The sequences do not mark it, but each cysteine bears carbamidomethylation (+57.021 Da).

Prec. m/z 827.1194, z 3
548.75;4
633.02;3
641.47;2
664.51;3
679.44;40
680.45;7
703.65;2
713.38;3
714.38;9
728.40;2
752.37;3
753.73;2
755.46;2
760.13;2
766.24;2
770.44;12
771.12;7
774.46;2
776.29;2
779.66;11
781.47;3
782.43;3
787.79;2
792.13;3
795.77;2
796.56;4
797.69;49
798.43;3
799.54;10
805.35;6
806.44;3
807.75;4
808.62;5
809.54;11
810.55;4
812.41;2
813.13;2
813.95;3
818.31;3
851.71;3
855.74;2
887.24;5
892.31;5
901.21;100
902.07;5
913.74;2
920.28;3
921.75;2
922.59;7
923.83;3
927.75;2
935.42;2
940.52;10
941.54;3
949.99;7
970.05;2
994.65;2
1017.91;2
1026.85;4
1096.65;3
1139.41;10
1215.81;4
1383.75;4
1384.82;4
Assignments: {"y7+": 679.44, "y12+": 1215.81, "y14+": 1383.75, "b7+": 641.47, "b10+": 940.52, "b11+": 1096.65, "b13++": 633.02, "b16++": 779.66, "b18++": 901.21, "b23++": 1139.41, "b8+ or y15++": 770.44, "y7+ M+1": 680.45, "b10+ M+1": 941.54}
Interpretation: LSGGQVVEAVRPAPPVGWPPGPQLA (prob. 90%)
Modifications: none
Theoretical neutral mass: 2478.3383 Da
Intensity explained: 48%
Backbone bonds with an ion: 7 of 24
From protein: Uncharacterized protein Rv2560 (Rv2560, P9WLA1)
Taxon: Mycobacterium tuberculosis
Precursor neutral mass: 2478.336 Da

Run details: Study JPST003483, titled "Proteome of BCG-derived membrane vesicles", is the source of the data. Sample origin: Mycobacterium tuberculosis variant bovis BCG. Recorded for this sample: strain: BCG; material: membrane vesicles; extract: SDS-PAGE in-gel tryptic digest. Proteins were subjected to digestion with trypsin. The instrument was LTQ Orbitrap Velos Pro. Fragments were measured at unit resolution, so match them within 0.5 m/z.